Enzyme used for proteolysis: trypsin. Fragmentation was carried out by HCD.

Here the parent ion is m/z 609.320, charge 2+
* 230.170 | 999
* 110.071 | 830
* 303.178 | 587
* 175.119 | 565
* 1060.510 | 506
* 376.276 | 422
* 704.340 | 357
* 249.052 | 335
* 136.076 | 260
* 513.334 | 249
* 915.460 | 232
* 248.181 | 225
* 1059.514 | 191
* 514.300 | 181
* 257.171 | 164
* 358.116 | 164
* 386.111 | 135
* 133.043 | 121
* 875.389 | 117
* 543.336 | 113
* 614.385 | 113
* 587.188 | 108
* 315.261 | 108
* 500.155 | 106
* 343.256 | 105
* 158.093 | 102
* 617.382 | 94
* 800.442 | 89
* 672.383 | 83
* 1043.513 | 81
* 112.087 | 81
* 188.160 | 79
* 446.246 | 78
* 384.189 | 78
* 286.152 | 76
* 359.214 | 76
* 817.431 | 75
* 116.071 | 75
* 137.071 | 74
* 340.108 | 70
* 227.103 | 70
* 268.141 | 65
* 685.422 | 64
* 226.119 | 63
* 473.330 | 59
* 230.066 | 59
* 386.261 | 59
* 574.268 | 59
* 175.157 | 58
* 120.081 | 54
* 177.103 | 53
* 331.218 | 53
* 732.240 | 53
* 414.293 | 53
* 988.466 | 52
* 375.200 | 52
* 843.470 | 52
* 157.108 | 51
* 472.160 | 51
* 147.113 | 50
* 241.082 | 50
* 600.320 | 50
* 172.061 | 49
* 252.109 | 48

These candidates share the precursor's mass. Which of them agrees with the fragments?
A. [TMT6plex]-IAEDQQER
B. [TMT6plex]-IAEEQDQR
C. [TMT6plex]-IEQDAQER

B; [TMT6plex]-IAEEQDQR. Count of matched b and y ions: 6 for A, 10 for B and 4 for C.

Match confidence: 99%
Annotated peaks: 112.087: imm R-NH3 | 157.108: y1-H2O | 158.093: y1-NH3 | 175.119: y1 | 230.170: intact tag | 286.152: y2-NH3 | 303.178: y2 | 315.261: a1 | 343.256: b1 | 414.293: b2 | 543.336: b3 | 600.320: precursor-H2O^2 | 672.383: b4 | 800.442: b5 | 875.389: y7 | 915.460: b6 | 1043.513: b7